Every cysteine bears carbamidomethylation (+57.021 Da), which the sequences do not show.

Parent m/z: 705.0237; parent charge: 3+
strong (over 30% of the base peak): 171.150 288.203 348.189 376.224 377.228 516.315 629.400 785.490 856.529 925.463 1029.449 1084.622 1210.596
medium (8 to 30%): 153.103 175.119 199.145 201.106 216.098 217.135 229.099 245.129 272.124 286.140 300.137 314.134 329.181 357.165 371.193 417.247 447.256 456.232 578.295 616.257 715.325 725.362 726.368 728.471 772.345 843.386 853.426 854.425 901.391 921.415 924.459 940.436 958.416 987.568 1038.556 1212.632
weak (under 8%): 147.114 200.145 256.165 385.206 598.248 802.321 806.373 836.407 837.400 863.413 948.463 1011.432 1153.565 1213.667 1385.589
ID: ADPTDSSQVGAPMAGVLVELR
Estimated probability: 0.99
Mods: none
Chemical formula: C89H149N25O32S
Precursor mass error: -1.3 ppm
Explained intensity: 43%
Bonds covered: 13 of 20
From protein: Pyruvate carboxylase (SMACR_05967, A0A8S8ZUM7)
Residues: 1074-1094
Protein's organism: Sordaria macrospora
Neutral mass: 2112.049 Da
Assignments: 175.119 y(1)+, 288.203 y(2)+, 300.137 int APM, 314.134 int DPT, 417.247 y(3)+, 456.232 int PMAGV, 516.315 y(4)+, 616.257 int PTDSSQ, 629.400 y(5)+, 728.471 y(6)+, 785.490 y(7)+, 802.321 b(8)+, 856.529 y(8)+, 901.391 b(9)+, 958.416 b(10)+, 987.568 y(9)+, 1011.432 b(11)-H2O+, 1029.449 b(11)+, 1084.622 y(10)+

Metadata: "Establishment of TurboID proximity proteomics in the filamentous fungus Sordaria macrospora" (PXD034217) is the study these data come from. The origin of the sample is Sordaria macrospora. The sample: material: mycelium; medium: Sordaria Westergaard's medium with 50 nM biotin and 40 mg/L arginine; time: 4 days growth; treatment: biotin boost 10 µM, 30 min; extract: biotin affinity purification (Strep-Tactin). The digesting enzyme was trypsin. MS instrument: Q Exactive HF. Fragment m/z values are singly charged equivalents where a charge could be assigned, and as recorded otherwise.